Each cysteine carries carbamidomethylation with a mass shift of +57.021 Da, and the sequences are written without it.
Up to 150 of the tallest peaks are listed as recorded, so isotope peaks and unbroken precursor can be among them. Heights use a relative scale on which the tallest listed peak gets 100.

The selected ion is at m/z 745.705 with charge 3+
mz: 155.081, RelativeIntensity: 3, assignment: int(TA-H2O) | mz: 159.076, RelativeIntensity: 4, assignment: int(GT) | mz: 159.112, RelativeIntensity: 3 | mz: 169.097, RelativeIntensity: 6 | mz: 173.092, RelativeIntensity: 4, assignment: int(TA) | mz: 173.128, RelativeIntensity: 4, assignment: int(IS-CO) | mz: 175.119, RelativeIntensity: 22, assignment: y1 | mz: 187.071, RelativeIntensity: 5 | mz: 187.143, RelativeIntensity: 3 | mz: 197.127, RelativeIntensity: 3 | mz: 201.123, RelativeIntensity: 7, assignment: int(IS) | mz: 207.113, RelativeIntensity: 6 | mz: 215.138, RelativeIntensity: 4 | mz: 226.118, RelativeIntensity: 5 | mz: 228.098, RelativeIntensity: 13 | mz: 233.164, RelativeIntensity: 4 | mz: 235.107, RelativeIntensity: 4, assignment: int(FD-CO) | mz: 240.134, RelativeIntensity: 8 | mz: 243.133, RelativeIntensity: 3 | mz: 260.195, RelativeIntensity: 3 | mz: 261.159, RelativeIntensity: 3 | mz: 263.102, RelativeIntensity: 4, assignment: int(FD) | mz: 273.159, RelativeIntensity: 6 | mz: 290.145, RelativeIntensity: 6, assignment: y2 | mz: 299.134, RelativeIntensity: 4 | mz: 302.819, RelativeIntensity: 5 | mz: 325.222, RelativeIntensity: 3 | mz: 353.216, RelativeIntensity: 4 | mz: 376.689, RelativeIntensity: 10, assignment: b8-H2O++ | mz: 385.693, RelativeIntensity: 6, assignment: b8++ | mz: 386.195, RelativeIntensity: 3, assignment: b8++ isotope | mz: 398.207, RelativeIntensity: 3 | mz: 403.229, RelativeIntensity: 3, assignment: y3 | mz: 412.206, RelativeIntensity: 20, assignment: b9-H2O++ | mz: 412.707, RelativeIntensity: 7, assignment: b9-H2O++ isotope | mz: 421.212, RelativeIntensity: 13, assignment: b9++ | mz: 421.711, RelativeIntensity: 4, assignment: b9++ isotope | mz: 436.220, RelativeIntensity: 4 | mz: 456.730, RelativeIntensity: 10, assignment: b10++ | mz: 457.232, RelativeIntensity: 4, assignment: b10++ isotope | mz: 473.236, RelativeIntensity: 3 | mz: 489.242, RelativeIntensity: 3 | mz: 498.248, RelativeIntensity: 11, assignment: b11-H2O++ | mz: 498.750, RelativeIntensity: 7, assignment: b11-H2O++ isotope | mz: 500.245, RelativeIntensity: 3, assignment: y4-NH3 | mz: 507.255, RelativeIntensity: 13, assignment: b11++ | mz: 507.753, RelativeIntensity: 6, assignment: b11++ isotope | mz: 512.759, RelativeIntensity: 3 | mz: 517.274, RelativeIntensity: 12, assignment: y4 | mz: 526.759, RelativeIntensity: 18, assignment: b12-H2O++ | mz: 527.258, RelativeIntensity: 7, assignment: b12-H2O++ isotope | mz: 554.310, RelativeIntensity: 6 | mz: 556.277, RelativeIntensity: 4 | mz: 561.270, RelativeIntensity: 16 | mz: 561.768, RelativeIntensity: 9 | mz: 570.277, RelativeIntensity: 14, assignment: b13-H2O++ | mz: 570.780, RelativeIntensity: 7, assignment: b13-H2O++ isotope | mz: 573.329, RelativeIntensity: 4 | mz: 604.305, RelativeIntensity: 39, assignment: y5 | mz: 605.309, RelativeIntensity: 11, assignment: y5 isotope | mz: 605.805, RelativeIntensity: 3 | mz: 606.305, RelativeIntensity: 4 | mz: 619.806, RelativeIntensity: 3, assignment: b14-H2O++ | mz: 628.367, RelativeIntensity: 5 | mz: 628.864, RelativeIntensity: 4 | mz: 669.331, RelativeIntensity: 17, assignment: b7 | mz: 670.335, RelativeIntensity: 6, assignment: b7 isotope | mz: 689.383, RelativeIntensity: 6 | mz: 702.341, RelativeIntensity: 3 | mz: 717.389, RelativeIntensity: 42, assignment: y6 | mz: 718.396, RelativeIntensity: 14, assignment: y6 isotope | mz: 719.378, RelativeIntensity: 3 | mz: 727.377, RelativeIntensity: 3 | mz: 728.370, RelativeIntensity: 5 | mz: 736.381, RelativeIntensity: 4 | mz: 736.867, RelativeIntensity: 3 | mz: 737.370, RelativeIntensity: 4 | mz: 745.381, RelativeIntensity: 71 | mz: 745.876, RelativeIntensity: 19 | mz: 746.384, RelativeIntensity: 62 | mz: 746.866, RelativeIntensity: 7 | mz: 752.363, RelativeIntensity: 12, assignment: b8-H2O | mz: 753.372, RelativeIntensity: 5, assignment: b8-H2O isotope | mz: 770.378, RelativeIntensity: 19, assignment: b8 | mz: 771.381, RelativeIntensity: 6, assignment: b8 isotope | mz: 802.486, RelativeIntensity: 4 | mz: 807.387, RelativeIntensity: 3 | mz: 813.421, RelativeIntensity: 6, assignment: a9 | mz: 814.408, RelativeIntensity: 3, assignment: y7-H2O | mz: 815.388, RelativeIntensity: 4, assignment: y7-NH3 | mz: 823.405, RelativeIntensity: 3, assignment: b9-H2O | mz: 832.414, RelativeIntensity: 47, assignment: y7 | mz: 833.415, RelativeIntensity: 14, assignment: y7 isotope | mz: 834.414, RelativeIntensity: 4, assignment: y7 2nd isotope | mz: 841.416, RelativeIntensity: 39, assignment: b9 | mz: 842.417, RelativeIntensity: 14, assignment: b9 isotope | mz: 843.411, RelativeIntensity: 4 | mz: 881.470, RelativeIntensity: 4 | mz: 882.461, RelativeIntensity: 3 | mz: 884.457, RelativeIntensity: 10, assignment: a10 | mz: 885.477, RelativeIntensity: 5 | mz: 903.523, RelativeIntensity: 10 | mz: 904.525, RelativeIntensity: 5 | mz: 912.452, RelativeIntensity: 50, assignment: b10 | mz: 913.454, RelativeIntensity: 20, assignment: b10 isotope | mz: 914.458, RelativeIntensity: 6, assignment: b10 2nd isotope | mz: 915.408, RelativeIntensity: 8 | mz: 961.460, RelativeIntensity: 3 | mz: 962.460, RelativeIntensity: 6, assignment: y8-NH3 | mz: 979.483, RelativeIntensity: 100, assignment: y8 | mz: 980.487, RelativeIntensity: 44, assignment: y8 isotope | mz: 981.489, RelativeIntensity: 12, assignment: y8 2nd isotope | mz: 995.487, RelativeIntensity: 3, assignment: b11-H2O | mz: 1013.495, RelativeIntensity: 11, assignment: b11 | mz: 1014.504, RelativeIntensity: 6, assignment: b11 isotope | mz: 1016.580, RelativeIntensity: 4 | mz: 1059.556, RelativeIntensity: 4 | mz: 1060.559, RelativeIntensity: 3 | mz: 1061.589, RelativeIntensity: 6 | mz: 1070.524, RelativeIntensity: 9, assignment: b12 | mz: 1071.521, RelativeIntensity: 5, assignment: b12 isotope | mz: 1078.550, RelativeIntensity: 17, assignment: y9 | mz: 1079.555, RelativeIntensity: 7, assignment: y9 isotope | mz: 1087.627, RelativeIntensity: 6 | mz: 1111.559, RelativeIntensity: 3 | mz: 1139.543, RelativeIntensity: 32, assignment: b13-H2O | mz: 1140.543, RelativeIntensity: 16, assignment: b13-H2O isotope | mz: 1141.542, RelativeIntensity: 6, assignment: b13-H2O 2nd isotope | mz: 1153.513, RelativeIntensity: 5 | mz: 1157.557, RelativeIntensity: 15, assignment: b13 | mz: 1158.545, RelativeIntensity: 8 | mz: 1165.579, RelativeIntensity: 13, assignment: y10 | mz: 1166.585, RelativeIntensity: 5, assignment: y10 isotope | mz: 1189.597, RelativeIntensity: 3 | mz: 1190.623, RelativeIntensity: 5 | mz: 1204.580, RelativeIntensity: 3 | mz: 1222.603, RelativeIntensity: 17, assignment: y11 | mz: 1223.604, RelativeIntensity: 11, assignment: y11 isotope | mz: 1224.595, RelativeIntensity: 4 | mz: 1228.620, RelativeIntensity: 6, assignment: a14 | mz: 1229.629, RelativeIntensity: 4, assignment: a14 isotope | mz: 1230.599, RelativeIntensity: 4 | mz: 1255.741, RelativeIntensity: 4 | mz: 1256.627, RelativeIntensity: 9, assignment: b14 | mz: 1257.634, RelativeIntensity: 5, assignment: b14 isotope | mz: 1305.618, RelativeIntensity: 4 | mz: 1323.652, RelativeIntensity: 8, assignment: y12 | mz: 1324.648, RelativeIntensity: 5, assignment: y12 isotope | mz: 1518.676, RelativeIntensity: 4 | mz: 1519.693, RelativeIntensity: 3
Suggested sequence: (+26)-RGTGGVDTAATGSVFDISNLDR
Probability: 0.60
Competing matches: anything else 0.40

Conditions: The sample originates from Mus musculus. Sample details: strain: C57BL/6; material: jejunum enterocytes. Protease for the digest: trypsin. The data were collected using HCD fragmentation.